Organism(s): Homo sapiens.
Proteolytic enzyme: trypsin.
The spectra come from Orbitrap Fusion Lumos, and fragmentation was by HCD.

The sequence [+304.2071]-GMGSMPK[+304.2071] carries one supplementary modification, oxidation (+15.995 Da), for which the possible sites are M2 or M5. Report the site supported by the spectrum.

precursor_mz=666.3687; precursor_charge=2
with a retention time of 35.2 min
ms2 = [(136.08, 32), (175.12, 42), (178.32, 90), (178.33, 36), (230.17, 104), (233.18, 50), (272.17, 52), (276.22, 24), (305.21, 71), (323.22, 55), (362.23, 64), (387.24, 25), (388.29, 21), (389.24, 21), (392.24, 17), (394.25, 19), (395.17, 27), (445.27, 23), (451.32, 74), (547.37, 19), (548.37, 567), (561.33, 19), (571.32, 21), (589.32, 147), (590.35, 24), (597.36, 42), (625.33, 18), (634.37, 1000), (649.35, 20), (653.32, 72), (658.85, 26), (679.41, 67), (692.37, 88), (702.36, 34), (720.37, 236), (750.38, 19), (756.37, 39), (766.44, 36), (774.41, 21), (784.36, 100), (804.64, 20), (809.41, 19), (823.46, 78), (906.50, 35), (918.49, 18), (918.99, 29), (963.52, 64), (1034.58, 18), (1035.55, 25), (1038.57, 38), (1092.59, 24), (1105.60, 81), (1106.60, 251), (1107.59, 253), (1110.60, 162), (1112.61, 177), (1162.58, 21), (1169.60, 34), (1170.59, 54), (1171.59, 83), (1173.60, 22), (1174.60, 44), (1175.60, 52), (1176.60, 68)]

The evidence from b4 at 653.32, y3 at 679.41 and y5 at 823.46 fits M2 and not M5. Position of the modification: M2. Written out: [+304.2071]-GM[+15.9949]GSMPK[+304.2071].

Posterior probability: 0.99
Fragment assignments: y1 = 451.32; y2 = 548.37; y3 = 679.41; y4 = 766.44; y5 = 823.46; b1 = 362.23; b4 = 653.32; b5 = 784.36; y6-CH4SO = 906.50; b2-CH4SO = 445.27; b4-CH4SO = 589.32; b5-CH4SO = 720.37; a4 = 625.33; a5 = 756.37; precursor-CH4SO++ = 634.37; whole tag = 305.21